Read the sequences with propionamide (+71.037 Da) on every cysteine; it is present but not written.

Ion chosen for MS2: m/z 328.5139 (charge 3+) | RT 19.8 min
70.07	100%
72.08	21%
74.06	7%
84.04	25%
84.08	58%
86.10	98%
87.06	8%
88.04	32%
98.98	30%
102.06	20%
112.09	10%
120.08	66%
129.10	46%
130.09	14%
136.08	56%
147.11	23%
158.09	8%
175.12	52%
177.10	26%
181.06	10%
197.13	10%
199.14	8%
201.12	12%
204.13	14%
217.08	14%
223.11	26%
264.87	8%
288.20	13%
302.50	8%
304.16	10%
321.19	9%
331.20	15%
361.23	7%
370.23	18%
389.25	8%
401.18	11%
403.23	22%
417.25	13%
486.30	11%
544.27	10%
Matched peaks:
y1 +R	175.12
y2 +L	288.20
y3 +T	389.25
y4 +P	486.30
y6 2+ +RP	370.23
b3 +DER	401.18
y1-NH3	158.09
y6-H2O 2+	361.23
a1	88.04
a2	217.08
imm. P	70.07
imm. T	74.06
imm. E-H2O	84.04
imm. L/I	86.10
imm. E	102.06
imm. R-NH3	112.09
Candidate sequences:
  DERPPTLR, probability 99%
PTMs: none
Molecular formula: C41H70N14O14
Calculated monoisotopic mass: 982.5196 Da
Mass error: +0.3 ppm
Matched intensity: 45%
Backbone bonds with an ion: 6 of 7
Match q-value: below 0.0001
Observed mass: 982.520 Da

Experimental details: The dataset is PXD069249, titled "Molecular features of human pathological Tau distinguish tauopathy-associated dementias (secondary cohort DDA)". Species of origin: Homo sapiens. The sample: material: brain tissue, Brodmann area 39; extract: sarkosyl-insoluble fraction; clinical group: progressive supranuclear palsy. Digestion of the proteins employed trypsin. Measured on Q Exactive HF (HCD).